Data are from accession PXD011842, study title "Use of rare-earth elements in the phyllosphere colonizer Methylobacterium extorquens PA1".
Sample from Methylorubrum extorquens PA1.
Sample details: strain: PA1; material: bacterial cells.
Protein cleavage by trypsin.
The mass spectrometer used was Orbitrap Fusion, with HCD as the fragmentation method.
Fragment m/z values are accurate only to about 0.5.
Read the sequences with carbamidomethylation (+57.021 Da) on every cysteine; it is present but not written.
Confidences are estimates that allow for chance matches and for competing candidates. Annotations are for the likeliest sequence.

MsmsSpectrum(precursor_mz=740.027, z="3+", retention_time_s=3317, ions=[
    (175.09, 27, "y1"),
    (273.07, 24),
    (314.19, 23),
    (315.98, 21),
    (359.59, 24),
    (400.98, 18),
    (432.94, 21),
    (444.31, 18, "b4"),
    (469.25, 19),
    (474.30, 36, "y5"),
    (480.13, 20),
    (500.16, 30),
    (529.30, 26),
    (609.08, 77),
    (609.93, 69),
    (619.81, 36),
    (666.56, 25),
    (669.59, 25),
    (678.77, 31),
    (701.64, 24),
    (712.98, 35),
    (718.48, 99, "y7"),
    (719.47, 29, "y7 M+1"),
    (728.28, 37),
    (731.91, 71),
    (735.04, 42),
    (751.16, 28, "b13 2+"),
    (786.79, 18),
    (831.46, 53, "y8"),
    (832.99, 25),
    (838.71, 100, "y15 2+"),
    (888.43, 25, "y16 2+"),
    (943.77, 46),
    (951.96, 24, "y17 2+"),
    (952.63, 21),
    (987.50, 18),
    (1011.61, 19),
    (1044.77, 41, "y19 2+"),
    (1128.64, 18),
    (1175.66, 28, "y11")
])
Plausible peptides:
#1 (+43.01)-SGQQVTVHYTGWLDEGGGKR, leaning, 80%